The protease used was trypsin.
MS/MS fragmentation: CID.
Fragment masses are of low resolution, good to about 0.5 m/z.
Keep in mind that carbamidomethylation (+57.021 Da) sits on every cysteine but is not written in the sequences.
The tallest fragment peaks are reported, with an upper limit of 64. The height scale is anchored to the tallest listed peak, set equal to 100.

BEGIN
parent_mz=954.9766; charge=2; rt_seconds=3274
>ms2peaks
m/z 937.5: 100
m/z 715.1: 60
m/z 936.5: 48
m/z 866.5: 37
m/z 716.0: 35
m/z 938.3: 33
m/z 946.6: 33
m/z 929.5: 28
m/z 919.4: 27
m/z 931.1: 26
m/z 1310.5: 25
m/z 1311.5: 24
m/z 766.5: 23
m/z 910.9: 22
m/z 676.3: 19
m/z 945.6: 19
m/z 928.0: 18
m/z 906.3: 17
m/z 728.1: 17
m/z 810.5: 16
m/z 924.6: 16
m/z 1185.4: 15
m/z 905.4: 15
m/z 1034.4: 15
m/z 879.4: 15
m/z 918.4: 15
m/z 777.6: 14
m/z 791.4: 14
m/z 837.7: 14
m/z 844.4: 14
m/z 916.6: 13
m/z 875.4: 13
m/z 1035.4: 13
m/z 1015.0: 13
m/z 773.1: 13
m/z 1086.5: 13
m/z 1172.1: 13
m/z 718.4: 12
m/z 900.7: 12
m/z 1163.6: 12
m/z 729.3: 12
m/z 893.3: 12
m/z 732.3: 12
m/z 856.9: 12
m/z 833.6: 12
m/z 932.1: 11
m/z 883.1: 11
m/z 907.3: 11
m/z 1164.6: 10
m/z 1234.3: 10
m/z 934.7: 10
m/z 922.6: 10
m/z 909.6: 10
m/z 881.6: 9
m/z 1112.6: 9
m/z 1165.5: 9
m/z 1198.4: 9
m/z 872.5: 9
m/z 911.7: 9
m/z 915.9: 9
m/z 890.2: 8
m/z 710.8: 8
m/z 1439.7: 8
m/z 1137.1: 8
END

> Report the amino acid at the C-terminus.
Arginine, symbol R.

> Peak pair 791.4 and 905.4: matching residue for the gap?
The gap equals 114.0 and corresponds to asparagine (N), which has a residue mass of 114.0.

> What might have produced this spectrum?
1) ENINKFEENDFQILR: 0.99

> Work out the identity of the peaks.
1310.5 y10, 1311.5 y10 isotope, 676.3 y5, 905.4 y7, 1034.4 y8, 791.4 y6, 875.4 b7, 1163.6 y9, 729.3 b6-NH3, 833.6 y13²⁺, 1164.6 y9 isotope

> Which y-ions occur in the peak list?
y5, y6, y7, y8, y9, y10 and y13.